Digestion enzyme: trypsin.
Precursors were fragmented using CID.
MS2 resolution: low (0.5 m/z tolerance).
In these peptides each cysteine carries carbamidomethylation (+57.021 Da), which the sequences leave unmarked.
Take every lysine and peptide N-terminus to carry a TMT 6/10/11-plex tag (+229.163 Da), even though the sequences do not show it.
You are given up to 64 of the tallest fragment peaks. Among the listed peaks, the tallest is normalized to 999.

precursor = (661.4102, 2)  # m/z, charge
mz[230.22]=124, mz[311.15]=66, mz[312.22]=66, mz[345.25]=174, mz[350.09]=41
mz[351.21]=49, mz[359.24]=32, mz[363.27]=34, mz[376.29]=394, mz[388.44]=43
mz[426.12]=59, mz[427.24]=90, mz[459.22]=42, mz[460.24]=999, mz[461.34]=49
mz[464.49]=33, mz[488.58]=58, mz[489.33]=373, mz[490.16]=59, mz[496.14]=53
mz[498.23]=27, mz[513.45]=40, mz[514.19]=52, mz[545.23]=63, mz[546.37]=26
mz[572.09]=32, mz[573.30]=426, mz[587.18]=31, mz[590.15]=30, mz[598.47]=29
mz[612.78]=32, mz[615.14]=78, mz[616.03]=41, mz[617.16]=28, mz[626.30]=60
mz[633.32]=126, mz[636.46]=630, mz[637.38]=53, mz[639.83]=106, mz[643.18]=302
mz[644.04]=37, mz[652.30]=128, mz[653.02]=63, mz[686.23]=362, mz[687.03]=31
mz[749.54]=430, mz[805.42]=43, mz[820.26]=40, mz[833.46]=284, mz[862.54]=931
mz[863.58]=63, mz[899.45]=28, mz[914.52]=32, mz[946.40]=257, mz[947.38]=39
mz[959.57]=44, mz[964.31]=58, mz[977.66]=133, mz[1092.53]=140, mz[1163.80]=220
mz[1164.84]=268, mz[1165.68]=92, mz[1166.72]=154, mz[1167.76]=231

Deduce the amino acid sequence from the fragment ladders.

Taking the precursor at m/z 661.4102 with its charge of 2+, we get a neutral mass of 1320.806 Da.

y ladder, starting at 19.018 for water plus a proton, read from the C-terminus:
y1 376.29: +357.27 = K(+229.16)
y2 489.33: +113.04 = L/I
y3 636.46: +147.13 = F
y4 749.54: +113.08 = L/I
y5 862.54: +113.00 = L/I
y6 977.66: +115.12 = D
Going from the last y ion to the whole peptide (MH+): 344.15 = D with the terminal +229.16

The b ions, taken from the N-terminus, build up from a proton (1.007):
b1 345.25: +344.24 = D with the terminal +229.16
b2 460.24: +114.99 = D
b3 573.30: +113.06 = L/I
b5 833.46: +260.16 = tentatively E + M, or F + L/I, or L/I + M(+15.99), or P + Y, order unknown
b6 946.40: +112.94 = L/I
Final b -> MH+ less water: 357.40 = K(+229.16)

Matched peptide: DDLLFLK. Calculated mass: 1320.806 Da. These steps cannot tell L from I.

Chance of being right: 0.99
Ion assignments: 460.24: b(2), 862.54: y(5), 636.46: y(3), 749.54: y(4), 573.30: b(3), 376.29: y(1), 489.33: y(2), 833.46: b(5), 946.40: b(6), 345.25: b(1), 977.66: y(6), 652.30: precursor-H2O^2+, 863.58: y(5) iso1, 545.23: a(3), 490.16: y(2) iso1, 637.38: y(3) iso1, 461.34: b(2) iso1, 959.57: y(6)-H2O, 805.42: a(5), 947.38: b(6) iso1, 359.24: y(1)-NH3